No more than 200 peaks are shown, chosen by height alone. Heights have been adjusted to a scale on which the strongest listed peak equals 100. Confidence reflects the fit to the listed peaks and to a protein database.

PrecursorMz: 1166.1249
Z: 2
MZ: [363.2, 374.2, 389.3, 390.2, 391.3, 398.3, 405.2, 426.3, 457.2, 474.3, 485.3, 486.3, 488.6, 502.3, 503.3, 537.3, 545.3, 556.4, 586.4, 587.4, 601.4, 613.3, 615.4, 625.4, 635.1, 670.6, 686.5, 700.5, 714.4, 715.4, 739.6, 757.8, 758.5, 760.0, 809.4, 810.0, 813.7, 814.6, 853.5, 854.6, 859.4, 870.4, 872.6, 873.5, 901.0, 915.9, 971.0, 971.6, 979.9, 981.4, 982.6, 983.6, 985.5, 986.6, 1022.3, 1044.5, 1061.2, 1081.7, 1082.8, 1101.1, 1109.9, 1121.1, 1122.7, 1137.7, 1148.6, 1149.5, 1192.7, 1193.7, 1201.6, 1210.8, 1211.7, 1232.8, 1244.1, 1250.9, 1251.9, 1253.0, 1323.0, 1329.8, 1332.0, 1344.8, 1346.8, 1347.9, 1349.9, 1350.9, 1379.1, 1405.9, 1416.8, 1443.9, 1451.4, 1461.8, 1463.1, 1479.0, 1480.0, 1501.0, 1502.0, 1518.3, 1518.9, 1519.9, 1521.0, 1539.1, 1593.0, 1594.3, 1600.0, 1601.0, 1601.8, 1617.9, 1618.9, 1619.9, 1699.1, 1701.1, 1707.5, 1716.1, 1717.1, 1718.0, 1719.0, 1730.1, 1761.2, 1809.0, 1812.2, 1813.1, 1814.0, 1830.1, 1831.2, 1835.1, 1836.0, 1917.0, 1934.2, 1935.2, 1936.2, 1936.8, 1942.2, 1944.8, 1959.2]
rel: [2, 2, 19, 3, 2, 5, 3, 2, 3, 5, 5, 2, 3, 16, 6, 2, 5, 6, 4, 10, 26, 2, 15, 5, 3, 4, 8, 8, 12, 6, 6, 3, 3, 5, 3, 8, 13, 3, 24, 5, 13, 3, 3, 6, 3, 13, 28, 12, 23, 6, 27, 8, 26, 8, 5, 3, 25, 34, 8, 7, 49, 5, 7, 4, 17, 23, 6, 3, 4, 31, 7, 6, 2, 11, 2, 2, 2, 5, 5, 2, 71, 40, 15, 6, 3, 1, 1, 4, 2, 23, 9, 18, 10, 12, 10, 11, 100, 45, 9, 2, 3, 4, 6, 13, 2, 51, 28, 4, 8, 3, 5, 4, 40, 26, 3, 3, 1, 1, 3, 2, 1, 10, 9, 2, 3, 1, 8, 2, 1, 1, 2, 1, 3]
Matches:
- IPYQIVVGDK[Label:13C(6)15N(2)]EVENNQVNVR[Label:13C(6)15N(4)] (prob. 99%)
Modifications: a heavy SILAC label on K10 and a heavy SILAC label on R20; Elemental formula: C89[13C]12H165N23[15N]6O33; Calculated mass: 2330.2349 Da; Precursor mass error: +0.1 ppm; Explained intensity: 73%; Bonds covered: 17 of 19; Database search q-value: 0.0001; Order not fixed by the main ion series: N18-R20
Peak annotations: 374.2: b3; 398.3: y3; 474.3: a4; 485.3: b4-NH3; 502.3: b4; 503.3: b4 13C; 587.4: a5; 615.4: b5; 625.4: y5; 686.5: a6; 714.4: b6; 715.4: b6 13C; 739.6: y6; 760.0: y13^2; 813.7: b7; 814.6: b7 13C; 853.5: y7; 854.6: y7 13C; 859.4: y15^2; 915.9: y16^2; 979.9: y17^2; 982.6: y8; 983.6: y8 13C; 985.5: b9; 986.6: b9 13C; 1061.2: y18^2; 1081.7: y9; 1082.8: y9 13C; 1109.9: y19^2; 1192.7: y10-H2O; 1210.8: y10; 1211.7: y10 13C; 1232.8: b11-H2O; 1250.9: b11; 1251.9: b11 13C; 1329.8: y11-NH3; 1332.0: b12-H2O; 1346.8: y11; 1347.9: y11 13C; 1349.9: b12; 1350.9: b12 13C; 1443.9: y12-H2O; 1461.8: y12; 1479.0: b13; 1480.0: b13 13C; 1518.9: y13; 1519.9: y13 13C; 1593.0: b14; 1600.0: y14-H2O; 1601.0: y14-NH3; 1601.8: y14-NH3 13C; 1617.9: y14; 1618.9: y14 13C; 1699.1: y15-H2O; 1717.1: y15; 1718.0: y15 13C; 1812.2: y16-H2O; 1830.1: y16; 1831.2: y16 13C; 1835.1: b16; 1934.2: b17; 1935.2: b17 13C

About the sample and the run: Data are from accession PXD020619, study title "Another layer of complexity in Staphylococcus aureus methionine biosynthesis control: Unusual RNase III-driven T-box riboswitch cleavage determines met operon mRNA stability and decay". The specimen is from Staphylococcus aureus subsp. aureus str. Newman. Proteolysis was carried out with trypsin. Expect fragment mass errors of up to 0.5 m/z.